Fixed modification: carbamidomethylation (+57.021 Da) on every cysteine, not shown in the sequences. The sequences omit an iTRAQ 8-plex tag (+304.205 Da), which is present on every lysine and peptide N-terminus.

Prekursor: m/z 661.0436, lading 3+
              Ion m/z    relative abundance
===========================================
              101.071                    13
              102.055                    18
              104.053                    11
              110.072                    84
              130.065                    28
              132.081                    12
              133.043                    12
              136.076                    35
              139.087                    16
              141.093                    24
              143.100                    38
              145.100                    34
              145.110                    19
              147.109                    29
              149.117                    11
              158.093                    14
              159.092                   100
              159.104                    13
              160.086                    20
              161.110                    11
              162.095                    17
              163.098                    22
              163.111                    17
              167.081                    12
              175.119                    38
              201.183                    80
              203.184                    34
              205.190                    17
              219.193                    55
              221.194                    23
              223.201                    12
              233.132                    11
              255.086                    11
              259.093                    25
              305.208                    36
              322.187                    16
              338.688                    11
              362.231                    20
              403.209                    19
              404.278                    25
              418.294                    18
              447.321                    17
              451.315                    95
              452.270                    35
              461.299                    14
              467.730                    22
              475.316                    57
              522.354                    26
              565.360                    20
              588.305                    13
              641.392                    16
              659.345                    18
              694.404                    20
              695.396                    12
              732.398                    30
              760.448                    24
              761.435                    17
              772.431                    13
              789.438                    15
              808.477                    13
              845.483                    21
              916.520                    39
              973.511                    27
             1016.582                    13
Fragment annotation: 451.315 is y1+, 522.354 is y2+, 808.477 is y5+, 362.231 is b1+, 475.316 is b2+, 732.398 is b4+, 845.483 is b5+, 916.520 is b6+, 447.321 is a2+, 101.071 is Q immonium, 133.043 is C(cam) immonium, 159.092 is W immonium, 305.208 is tag ion
Match: GLPCLAWASAQAK [0.99]
Modifications: only the fixed ones
Chemical formula: C75[13C]14H145N23[15N]2O23S
Theoretical neutral mass: 1980.1076 Da
Mass error: +0.7 ppm
Cleavages seen: 8 of 12
Taxon: Homo sapiens
Observed mass: 1980.109 Da
Specificity: one end was not made by the enzyme

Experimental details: Derived from Homo sapiens. Conditions of this sample: material: uterosacral ligament connective tissue. For digestion, trypsin was used. Instrument of acquisition: Q Exactive.